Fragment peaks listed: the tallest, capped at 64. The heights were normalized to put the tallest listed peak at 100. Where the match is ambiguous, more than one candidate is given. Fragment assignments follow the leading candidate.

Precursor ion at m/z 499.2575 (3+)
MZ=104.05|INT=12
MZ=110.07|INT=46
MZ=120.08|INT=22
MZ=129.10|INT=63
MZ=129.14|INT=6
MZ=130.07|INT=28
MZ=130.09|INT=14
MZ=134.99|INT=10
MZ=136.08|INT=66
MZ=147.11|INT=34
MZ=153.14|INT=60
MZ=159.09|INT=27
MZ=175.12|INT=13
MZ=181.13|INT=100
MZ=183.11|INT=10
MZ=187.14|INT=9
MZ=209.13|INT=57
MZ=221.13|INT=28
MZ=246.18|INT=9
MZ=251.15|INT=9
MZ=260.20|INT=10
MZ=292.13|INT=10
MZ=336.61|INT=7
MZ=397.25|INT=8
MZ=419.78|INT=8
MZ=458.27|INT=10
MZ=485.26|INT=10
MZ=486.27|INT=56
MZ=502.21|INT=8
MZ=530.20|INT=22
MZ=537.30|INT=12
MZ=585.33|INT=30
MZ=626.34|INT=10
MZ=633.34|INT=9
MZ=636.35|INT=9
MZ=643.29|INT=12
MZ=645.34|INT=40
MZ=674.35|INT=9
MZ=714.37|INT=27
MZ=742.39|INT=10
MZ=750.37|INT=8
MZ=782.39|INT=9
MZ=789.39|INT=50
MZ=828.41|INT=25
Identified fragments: 147.11 (y1 +K) | 246.18 (y2 +V) | 537.30 (y4 +YQ) | 782.39 (y6 +NM) | 486.27 (b4) | 585.33 (b5 +V) | 714.37 (b6 +E) | 828.41 (b7 +N) | 129.10 (y1-H2O) | 130.09 (y1-NH3) | 458.27 (a4) | 104.05 (imm M) | 136.08 (imm Y)
Hits:
- SRLEVENMYQVK: 99%
Elemental formula: C64H106N18O21S
Calculated mass: 1494.7501 Da
Error: +0.4 ppm
Cleavages seen: 7 of 11
Observed mass: 1494.751 Da

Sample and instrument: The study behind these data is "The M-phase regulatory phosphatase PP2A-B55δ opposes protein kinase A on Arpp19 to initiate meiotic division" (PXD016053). Source organism: Xenopus laevis. The study asks which phosphatase dephosphorylates Arpp19 at serine 109 to release Xenopus oocytes from prophase arrest in response to progesterone, and identifies PP2A-B55δ. Proteomic analysis by LC-MS/MS was used in support of this work. Proteolytic enzyme: trypsin. Instrument = Q Exactive Plus.